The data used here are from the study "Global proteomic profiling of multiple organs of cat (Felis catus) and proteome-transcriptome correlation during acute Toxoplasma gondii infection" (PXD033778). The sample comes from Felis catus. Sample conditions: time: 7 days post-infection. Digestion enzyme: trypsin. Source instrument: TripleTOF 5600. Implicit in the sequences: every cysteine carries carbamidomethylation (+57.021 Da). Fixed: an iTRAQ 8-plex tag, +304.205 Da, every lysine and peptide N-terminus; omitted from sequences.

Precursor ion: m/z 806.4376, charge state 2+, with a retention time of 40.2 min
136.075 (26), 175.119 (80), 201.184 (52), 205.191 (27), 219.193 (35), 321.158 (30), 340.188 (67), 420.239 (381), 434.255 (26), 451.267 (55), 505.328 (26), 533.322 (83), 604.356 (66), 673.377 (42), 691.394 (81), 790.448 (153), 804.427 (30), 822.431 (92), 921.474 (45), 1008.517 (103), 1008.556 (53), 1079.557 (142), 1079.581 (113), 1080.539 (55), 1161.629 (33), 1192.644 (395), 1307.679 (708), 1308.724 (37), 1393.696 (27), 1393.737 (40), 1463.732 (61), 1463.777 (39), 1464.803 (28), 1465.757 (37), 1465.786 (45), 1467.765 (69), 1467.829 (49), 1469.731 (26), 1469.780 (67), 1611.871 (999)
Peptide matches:
1. DIASMPLELYR, 0.99
Modified residues: only the fixed ones
Monoisotopic mass: 1610.8645 Da
Precursor error: -2.4 ppm
Bonds covered: 7 of 10
Species: Felis catus
Peak assignments: y1 = 175.12, y3 = 451.27, y6 = 790.45, y7 = 921.47, y8 = 1008.52, y9 = 1079.56, y10 = 1192.64, b1 = 420.24, b2 = 533.32, b3 = 604.36, b4 = 691.39, b5 = 822.43, b8 = 1161.63, y2-NH3 = 321.16, b4-H2O = 673.38, b5-H2O = 804.43, a2 = 505.33, prec = 1611.87, PLE internal = 340.19, imm(Y) = 136.08